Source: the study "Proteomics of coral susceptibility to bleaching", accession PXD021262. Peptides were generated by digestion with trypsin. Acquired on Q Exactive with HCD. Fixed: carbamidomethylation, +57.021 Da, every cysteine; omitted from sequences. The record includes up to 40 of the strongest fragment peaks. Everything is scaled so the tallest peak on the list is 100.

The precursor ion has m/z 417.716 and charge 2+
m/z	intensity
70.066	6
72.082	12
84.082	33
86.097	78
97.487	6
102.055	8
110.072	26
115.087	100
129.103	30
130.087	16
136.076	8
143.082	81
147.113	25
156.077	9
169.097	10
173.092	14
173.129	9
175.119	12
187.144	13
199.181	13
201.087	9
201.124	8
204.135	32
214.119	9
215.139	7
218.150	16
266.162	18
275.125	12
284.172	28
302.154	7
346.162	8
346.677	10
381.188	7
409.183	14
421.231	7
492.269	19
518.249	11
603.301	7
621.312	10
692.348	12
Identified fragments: imm. K-NH3 = 84.082; imm. E = 102.055; imm. H = 110.072; a2 = 115.087; y1-H2O = 129.103; y1-NH3 = 130.087; b2 = 143.082; y1 = 147.113; AE-CO internal = 173.092; AE internal = 201.087; b3 = 214.119; y2-H2O = 266.162; HH internal = 275.125; y2 = 284.172; y5-H2O++ = 302.154; AHH internal = 346.162; y6++ = 346.677; AEAH internal = 409.183; y3 = 421.231; y4 = 492.269; y5-H2O = 603.301; y5 = 621.312; y6 = 692.348
Putative peptide: AAAEAHHK
Reliability: almost certain, 99%
Explained intensity: 66% | Cleavages seen: 6 of 7 | Residues the ladder does not order: none